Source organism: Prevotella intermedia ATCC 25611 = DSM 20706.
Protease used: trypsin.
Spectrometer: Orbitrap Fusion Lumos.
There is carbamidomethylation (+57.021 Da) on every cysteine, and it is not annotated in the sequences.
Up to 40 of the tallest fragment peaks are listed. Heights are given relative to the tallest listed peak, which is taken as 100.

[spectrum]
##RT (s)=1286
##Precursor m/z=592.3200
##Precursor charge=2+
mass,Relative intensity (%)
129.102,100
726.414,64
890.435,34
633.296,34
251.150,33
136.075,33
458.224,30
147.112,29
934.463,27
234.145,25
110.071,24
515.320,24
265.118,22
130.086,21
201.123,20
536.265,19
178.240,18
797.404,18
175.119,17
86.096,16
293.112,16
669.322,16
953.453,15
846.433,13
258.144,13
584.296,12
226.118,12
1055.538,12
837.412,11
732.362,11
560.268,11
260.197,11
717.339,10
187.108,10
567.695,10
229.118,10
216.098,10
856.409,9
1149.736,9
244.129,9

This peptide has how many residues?
11 residues long.

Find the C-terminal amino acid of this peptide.
It is lysine (K).

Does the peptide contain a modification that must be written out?
Modifications to report: none.

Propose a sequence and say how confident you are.
KDVDPNPALSK - very strong, 99%

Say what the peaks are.
86.096 → imm(L/I)
129.102 → y1-H2O
130.086 → y1-NH3
147.112 → y1
226.118 → b2-H2O
234.145 → y2
244.129 → b2
458.224 → b4
515.320 → y5
669.322 → b6
726.414 → y7
837.412 → b8
1055.538 → y10

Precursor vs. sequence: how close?
The calculated m/z equals 592.3195; accordingly, the error equals +0.8 ppm.

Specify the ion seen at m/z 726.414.
At m/z 726.414 the ion is y7, which denotes the last 7 residues (PNPALSK), charge 1+.

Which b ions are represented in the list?
b2, b4, b6 and b8.

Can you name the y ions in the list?
y1, y2, y5, y7 and y10.